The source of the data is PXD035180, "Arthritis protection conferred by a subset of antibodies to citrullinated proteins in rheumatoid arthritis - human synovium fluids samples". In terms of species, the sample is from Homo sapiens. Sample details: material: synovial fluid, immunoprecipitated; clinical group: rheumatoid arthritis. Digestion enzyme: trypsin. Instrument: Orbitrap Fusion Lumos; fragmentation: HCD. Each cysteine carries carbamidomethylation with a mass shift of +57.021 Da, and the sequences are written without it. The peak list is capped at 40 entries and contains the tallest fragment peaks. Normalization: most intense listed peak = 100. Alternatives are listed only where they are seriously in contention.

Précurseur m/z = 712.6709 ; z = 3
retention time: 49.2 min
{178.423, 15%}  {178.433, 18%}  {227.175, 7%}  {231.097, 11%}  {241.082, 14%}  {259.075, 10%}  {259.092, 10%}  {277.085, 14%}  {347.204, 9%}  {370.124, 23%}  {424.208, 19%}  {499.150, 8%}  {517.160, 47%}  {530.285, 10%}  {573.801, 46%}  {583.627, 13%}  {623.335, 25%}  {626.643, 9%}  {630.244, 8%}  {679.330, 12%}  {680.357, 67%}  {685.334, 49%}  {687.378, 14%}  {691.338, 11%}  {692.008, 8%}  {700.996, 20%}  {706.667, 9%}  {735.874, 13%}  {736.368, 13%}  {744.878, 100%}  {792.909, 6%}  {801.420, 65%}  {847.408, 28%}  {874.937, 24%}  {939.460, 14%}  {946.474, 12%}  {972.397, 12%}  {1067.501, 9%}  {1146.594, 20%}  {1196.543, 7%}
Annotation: y3 347.204, y6 687.378, y7 847.408, y7^2 424.208, y8 946.474, y9^2 530.285, y10 1146.594, y10^2 573.801, y11^2 623.335, y12^2 680.357, y13^2 744.878, y14^2 801.420, y15^2 874.937, y15^3 583.627, y16^2 939.460, y16^3 626.643, b2 259.092, y13-H2O^2 735.874, y13-NH3^2 736.368, y14-NH3^2 792.909, b2-H2O 241.082, b3-H2O 370.124, b4-H2O 517.160, b5-H2O 630.244, b8-H2O 972.397, a2 231.097, p-CH4SO^3 691.338, p-H2O^3 706.667, int. EM(ox)-H2O 259.075, int. EM(ox) 277.085
Candidate: EEEM(ox)LENVSLVCPKDATR, probability 99%
PTMs: oxidation on M4 | Calculated monoisotopic mass: 2134.9875 Da | Precursor mass error: +1.6 ppm | Matched intensity: 82% | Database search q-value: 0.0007 | Source protein: Apolipoprotein B-100 (APOB, P04114) | Protein positions: 28-45 | Organism: Homo sapiens | Neutral mass: 2134.991 Da | Order not fixed by the main ion series: P13-D15, A16-R18